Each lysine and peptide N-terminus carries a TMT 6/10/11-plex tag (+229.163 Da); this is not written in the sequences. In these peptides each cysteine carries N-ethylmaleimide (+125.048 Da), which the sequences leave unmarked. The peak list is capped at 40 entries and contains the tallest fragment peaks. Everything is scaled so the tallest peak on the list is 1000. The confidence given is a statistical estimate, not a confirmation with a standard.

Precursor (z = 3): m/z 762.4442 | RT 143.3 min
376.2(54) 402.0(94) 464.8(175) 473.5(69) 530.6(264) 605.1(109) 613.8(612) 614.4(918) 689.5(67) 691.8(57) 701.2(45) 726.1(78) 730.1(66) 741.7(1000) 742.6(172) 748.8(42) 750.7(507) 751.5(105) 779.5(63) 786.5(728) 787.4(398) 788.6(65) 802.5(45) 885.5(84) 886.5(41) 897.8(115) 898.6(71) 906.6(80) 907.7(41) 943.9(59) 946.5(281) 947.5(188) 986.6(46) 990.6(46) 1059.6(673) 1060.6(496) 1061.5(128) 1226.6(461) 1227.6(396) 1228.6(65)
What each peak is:
402.0,b5²⁺
530.6,b8²⁺
605.1,y11-H2O²⁺
613.8,y11²⁺
691.8,b11-H2O²⁺
701.2,b11²⁺
741.7,b12-H2O²⁺
750.7,b12²⁺
786.5,y7
787.4,y7 M+1
802.5,b5
885.5,y8
886.5,y8 M+1
946.5,b7
947.5,b7 M+1
986.6,y9
1059.6,b8
1060.6,b8 M+1
1226.6,y11
1227.6,y11 M+1
Peptide candidates:
#1 IAQFLSGIPE[Methyl]TVPLSTVNR 0.40
Observed mass: 2284.311 Da

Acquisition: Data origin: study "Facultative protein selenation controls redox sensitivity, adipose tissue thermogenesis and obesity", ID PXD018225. Sample origin: Mus musculus. Digestion: trypsin. MS/MS on LTQ Orbitrap Velos, fragmentation by CID. Low-resolution MS/MS; allow 0.5 m/z on fragment masses.